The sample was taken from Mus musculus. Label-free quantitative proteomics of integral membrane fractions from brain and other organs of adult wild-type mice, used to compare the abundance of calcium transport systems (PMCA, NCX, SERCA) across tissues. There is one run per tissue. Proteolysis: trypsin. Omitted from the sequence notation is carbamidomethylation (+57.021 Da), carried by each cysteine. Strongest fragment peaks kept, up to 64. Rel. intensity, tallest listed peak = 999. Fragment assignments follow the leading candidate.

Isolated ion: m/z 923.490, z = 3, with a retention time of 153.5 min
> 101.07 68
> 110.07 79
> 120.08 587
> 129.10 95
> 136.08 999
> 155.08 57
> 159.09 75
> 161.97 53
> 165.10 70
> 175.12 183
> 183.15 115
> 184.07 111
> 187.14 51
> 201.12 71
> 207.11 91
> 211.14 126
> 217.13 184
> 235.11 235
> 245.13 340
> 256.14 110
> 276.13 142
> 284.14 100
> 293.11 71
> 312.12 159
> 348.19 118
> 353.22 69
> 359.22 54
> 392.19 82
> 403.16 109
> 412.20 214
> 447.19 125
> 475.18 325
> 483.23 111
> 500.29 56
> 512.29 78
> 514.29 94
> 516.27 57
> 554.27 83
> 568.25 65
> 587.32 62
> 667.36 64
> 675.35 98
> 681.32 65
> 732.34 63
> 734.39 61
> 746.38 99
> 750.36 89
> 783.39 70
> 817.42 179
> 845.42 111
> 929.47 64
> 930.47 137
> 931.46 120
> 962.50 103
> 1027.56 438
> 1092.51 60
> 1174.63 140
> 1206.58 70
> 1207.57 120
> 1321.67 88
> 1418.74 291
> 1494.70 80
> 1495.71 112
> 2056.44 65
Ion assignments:
512.29  y4
675.35  y5
746.38  y6
817.42  y7
1027.56  y9
514.29  y9²⁺
1174.63  y10
1418.74  y12
235.11  b2
348.19  b3
750.36  b6
962.50  b8
129.10  y1-H2O
732.34  b6-H2O
845.42  b7-H2O
207.11  a2
183.15  int(LP-CO)
211.14  int(LP)
217.13  int(PF-CO)
245.13  int(PF)
276.13  int(FQ)
353.22  int(PIAA)
392.19  int(PFF)
403.16  int(LCE)
101.07  Imm-Q
120.08  Imm-F
136.08  Imm-Y
Best match: SFLLCELVFQLPFFPIAAYAFFK
Posterior probability: 99%
Monoisotopic mass: 2767.4488 Da; Intensity explained: 59%; Bonds covered: 11 of 22; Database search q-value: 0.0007; Precursor neutral mass: 2767.448 Da; Stretches of unproven order: S1-F2, L4-E6, L7-V8, F9-L11, P12-F13, P15-I16, A20-K23